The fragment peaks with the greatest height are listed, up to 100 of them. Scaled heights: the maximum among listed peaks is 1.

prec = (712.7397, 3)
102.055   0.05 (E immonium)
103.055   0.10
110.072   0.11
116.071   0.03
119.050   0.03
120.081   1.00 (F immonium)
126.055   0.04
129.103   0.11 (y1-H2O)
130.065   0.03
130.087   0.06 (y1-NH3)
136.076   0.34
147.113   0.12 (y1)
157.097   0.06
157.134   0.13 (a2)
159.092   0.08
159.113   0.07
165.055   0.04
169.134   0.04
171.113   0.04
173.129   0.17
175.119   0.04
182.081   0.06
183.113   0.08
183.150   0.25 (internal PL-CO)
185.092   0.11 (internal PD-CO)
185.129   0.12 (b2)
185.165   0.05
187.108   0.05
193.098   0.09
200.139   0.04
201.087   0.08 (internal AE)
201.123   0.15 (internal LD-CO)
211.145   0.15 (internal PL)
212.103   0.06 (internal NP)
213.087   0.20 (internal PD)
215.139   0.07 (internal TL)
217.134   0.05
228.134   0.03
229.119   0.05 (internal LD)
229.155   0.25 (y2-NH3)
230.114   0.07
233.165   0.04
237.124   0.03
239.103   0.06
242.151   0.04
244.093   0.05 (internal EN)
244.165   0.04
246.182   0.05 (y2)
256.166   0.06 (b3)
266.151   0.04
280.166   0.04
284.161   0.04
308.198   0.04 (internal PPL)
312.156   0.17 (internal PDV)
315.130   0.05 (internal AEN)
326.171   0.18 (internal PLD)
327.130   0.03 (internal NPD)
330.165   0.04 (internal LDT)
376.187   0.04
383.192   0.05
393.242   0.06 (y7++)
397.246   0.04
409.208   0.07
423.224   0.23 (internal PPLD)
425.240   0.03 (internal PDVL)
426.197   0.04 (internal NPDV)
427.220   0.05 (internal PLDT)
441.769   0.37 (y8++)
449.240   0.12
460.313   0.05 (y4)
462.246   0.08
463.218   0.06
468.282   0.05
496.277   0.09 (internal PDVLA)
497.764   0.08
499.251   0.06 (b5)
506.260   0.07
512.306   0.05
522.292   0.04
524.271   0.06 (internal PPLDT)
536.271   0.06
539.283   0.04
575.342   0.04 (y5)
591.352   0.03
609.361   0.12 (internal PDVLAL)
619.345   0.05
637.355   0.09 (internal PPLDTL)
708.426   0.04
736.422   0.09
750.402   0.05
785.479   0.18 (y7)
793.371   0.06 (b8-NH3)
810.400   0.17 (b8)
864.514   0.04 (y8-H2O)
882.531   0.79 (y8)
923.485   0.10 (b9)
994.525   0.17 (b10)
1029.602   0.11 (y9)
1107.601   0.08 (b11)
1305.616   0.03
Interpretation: LAAENPDVLALFPPLDTLVK
Estimated confidence: confident
Theoretical neutral mass: 2135.1878 Da
Mass error: +4.4 ppm
Bond coverage: 13 of 19
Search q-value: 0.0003
Protein match: Bm7169, isoform g; Bm7169, isoform h (Bm7169, A0A4E9FUD2)
Organism: Brugia malayi
Residues the ladder does not order: L1-A2, E4-N5, P6-V8, P14-L15, T17-L18

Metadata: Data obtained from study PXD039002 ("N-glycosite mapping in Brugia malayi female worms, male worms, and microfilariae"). The origin of the sample is Brugia malayi. Conditions of this sample: material: microfilariae; time: microfilariae; treatment: PNGase F deglycosylation in 18O water; extract: total tryptic peptides (no enrichment). The peptides result from digestion with trypsin. Acquired on Q Exactive with HCD.